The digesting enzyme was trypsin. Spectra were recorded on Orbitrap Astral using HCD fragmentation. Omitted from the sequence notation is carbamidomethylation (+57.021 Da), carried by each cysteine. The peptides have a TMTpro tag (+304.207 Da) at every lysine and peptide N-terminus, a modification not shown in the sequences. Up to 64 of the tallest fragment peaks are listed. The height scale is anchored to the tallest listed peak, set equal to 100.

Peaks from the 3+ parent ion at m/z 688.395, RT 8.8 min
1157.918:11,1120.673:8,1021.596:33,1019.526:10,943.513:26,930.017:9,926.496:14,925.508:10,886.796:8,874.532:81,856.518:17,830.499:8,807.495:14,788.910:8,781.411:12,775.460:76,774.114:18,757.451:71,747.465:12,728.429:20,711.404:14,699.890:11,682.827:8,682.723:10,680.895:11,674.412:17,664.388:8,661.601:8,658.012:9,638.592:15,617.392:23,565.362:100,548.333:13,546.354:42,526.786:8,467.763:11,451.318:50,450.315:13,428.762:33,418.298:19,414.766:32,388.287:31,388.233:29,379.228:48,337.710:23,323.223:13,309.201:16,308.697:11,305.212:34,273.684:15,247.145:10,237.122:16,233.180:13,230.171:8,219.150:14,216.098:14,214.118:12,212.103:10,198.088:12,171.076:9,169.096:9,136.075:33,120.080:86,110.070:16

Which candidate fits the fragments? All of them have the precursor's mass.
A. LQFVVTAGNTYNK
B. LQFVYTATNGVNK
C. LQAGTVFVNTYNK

Choose C, LQAGTVFVNTYNK. How many b and y ions does each candidate match? 7 for A, 4 for B and 12 for C.

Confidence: 0.99
Identified fragments:
| m/z | ion |
|---|---|
| 451.318 | y1 |
| 565.362 | y2 |
| 728.429 | y3 |
| 943.513 | y5 |
| 418.298 | b1 |
| 546.354 | b2 |
| 617.392 | b3 |
| 674.412 | b4 |
| 775.460 | b5 |
| 874.532 | b6 |
| 1021.596 | b7 |
| 1120.673 | b8 |
| 548.333 | y2-NH3 |
| 711.404 | y3-NH3 |
| 925.508 | y5-H2O |
| 926.496 | y5-NH3 |
| 757.451 | b5-H2O |
| 856.518 | b6-H2O |
| 747.465 | a5 |
| 682.723 | precursor-NH3+++ |
| 198.088 | int. NT-H2O |
| 214.118 | int. VN |
| 216.098 | int. NT |
| 219.150 | int. VF-CO |
| 247.145 | int. VF |
| 120.080 | immonium F |
| 136.075 | immonium Y |
| 305.212 | whole tag |